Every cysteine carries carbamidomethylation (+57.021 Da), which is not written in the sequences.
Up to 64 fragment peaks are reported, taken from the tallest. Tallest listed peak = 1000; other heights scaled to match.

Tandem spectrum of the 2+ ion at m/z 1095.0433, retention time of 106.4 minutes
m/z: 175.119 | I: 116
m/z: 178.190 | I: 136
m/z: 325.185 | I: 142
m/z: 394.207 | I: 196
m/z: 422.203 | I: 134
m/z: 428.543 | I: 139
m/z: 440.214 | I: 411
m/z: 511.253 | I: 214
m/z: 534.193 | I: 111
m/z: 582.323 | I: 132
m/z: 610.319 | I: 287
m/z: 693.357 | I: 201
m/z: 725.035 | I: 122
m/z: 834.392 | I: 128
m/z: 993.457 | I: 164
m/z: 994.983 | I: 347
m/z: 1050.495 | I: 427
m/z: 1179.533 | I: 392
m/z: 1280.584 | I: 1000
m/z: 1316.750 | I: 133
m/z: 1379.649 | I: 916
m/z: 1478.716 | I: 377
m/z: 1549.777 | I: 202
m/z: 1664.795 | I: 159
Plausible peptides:
#1 SLPGGLDAVVTEGGENFSVGQR, 99%
Monoisotopic mass: 2188.0760 Da
Error: -1.8 ppm
Explained intensity: 80%
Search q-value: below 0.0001
Species: Homo sapiens
Observed mass: 2188.072 Da
Fragment ions:
m/z 175.119: y1
m/z 325.185: internal LPGG
m/z 394.207: b5-H2O
m/z 440.214: internal PGGLD
m/z 511.253: internal PGGLDA
m/z 693.357: y6
m/z 993.457: y9
m/z 994.983: y20^2
m/z 1050.495: y10
m/z 1179.533: y11
m/z 1280.584: y12
m/z 1379.649: y13
m/z 1478.716: y14
m/z 1549.777: y15
m/z 1664.795: y16

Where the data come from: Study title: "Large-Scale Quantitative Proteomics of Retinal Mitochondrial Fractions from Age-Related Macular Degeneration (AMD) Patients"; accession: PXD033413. The sample material stems from Homo sapiens. Recorded for this sample: material: retinal pigment epithelium, organelle-enriched fraction; clinical group: early AMD (Minnesota Grading System stage 2). Peptides were generated by digestion with trypsin. Acquisition was done on Orbitrap Fusion Lumos.